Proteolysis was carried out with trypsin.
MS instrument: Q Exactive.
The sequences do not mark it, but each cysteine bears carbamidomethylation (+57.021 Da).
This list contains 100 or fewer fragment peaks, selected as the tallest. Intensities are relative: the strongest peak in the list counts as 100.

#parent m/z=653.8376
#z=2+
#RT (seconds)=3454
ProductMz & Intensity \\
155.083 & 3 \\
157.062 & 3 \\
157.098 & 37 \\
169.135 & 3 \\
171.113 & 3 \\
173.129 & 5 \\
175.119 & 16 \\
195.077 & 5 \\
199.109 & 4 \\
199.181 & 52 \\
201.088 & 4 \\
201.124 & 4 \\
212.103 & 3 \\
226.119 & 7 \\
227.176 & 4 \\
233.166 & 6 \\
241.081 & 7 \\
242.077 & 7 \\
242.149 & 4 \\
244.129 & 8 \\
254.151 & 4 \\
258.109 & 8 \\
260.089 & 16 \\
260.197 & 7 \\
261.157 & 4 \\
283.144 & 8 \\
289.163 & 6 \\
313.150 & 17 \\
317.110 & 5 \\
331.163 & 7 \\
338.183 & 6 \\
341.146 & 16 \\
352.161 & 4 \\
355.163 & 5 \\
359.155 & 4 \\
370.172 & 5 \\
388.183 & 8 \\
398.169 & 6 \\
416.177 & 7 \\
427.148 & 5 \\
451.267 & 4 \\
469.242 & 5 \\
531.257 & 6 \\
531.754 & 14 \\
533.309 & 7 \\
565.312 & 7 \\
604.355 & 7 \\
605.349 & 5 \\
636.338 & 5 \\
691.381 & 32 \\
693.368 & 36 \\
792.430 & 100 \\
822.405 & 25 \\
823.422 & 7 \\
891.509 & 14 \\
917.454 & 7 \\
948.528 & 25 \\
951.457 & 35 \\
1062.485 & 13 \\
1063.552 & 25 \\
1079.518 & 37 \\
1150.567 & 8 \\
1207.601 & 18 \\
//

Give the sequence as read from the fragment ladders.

Neutral precursor mass: 1305.661 Da, from m/z 653.8376 at charge 2+.

y series from the C-terminal end, starting value H2O + H+ (19.018):
y2 260.197: +241.179 = tentatively K + L/I, order unknown
y4 533.309: +273.112 = tentatively C(+57.02) + L/I, or S + W, order unknown
y5 604.355: +71.046 = A
y6 691.381: +87.026 = S
y7 792.430: +101.049 = T
y8 891.509: +99.079 = V
y9 948.528: +57.019 = G
y10 1063.552: +115.024 = maybe D
y11 1150.567: +87.015 = S
y12 1207.601: +57.034 = G
Delta mass, final y ion to intact peptide (MH+): 99.07 = V

b series | from N-terminus | start H+ (1.007):
b? 157.098: +156.091 = tentatively R, or G + V, order unknown
b? 244.129: +87.031 = S
b? 359.155: +115.026 = maybe D
b? 416.177: +57.022 = G

Together the steps give VGS[gap 115.026]GVTSA[gap 273.112][gap 241.179], with each open stretch written as its mass.

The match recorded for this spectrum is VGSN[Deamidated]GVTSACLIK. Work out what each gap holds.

115.026 = N[Deamidated] (calculated 115.027)
273.112 = C[Carbamidomethyl]L (calculated 273.115)
241.179 = IK (calculated 241.179)
Total: 1305.660 Da calculated, 1305.661 Da from the precursor.

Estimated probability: 0.99
Identified fragments:
y(7)	792.430
internal LI-CO	199.181
b(2)	157.098
y(6)	691.381
y(10)	1063.552
y(9)	948.528
y(12)	1207.601
internal GSN[Deamidated]	260.089
b(4)-H2O	341.146
y(8)	891.509
a(5)	388.183
y(11)	1150.567
b(3)	244.129
y(4)	533.309
b(5)	416.177
internal GSN[Deamidated]-H2O	242.077
a(4)	331.163
y(2)	260.197
b(3)-H2O	226.119
y(5)	604.355
b(5)-H2O	398.169
internal GSN[Deamidated]G	317.110
internal VT-CO	173.129
b(4)	359.155
internal LI	227.176
internal VT	201.124